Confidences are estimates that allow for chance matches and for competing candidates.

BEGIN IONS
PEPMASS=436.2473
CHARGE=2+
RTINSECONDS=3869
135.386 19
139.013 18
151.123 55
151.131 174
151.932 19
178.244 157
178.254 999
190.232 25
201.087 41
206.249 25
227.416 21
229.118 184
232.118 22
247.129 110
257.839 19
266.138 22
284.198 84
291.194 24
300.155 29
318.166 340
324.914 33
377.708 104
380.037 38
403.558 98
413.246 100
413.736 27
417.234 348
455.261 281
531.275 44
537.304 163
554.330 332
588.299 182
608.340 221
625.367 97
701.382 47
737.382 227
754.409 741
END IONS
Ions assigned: 754.41 b8, 417.23 y4, 318.17 y3, 554.33 b6, 455.26 b5, 737.38 b8-17, 608.34 b7-17, 229.12 y2-18, 588.30 y6, 537.30 b6-17, 247.13 y2, 625.37 b7, 284.20 b3, 701.38 y7, 531.28 y5, 201.09 internal-AE, 300.16 y3-18
ID: GLLGNVAEV (secure, 99%)
PTMs: none | Formula: C38H66N10O13 | Calculated monoisotopic mass: 870.4811 Da | Precursor error: -1.2 ppm | Explained intensity: 63% | Bond coverage: 7 of 8 | Taxon: Homo sapiens

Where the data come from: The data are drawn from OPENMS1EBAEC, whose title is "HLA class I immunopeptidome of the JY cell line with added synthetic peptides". Sample from Homo sapiens. Sample details: strain: JY cell line. Take into account that no protease digestion was applied to these peptides. Dissociation method: CID.